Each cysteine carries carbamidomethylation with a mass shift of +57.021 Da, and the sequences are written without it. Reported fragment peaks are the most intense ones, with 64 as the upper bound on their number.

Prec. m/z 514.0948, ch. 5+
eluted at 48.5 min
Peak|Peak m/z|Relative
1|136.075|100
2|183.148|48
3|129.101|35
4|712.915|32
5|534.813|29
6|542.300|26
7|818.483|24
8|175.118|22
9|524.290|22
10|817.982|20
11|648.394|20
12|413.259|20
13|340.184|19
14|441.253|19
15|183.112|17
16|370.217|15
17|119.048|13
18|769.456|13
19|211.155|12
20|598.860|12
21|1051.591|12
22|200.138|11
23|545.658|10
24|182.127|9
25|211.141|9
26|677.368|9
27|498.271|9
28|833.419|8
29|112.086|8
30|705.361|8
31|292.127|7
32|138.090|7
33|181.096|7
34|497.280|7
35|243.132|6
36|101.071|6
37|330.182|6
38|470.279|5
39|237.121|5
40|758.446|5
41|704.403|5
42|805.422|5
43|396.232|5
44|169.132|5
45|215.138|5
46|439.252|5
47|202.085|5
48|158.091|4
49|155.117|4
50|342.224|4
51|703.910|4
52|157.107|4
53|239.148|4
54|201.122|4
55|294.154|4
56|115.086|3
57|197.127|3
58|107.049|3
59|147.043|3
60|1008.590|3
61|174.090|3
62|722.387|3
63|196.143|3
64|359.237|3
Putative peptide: RVGGATYQVPIEVKPGRANTLALR (secure, 99%)
PTMs: none; Molecular formula: C113H192N36O32; Explained intensity: 76%; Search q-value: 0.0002; Source protein: Small ribosomal subunit protein uS7 (rspG, Q9L0K4); Protein positions: 79-102; Taxon: Streptomyces coelicolor; Observed mass: 2565.438 Da; Order taken from the database: R1-G4, P15-R17, A18-L21, A22-L23
Assigned peaks: [(175.12, "y1"), (359.24, "y3"), (758.45, "y7"), (534.81, "y10^2+"), (598.86, "y11^2+"), (648.39, "y12^2+"), (712.92, "y13^2+"), (769.46, "y14^2+"), (817.98, "y15^2+"), (545.66, "y15^3+"), (370.22, "b4"), (441.25, "b5"), (542.30, "b6"), (705.36, "b7"), (833.42, "b8"), (157.11, "y1-H2O"), (158.09, "y1-NH3"), (1051.59, "y10-NH3"), (703.91, "y13-H2O^2+"), (704.40, "y13-NH3^2+"), (239.15, "b2-NH3"), (524.29, "b6-H2O"), (342.22, "a4"), (413.26, "a5"), (677.37, "a7"), (805.42, "a8"), (169.13, "internal VP-CO"), (183.15, "internal PI-CO"), (197.13, "internal VP"), (211.14, "internal PI"), (215.14, "internal TL"), (243.13, "internal IE"), (292.13, "internal YQ"), (340.18, "internal PIE"), (439.25, "internal VPIE"), (101.07, "imm. Q"), (112.09, "imm. R-NH3"), (136.08, "imm. Y"), (818.48, "y15^2+ M+1")]

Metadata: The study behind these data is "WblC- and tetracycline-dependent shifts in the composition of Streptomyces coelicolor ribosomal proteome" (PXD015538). Sample organism: Streptomyces coelicolor A3(2). Sample conditions: strain: A3(2); material: 70S ribosome fraction; genotype: wild type; treatment: untreated. Protease for the digest: trypsin. Fragment spectra were generated by HCD and measured on Q Exactive.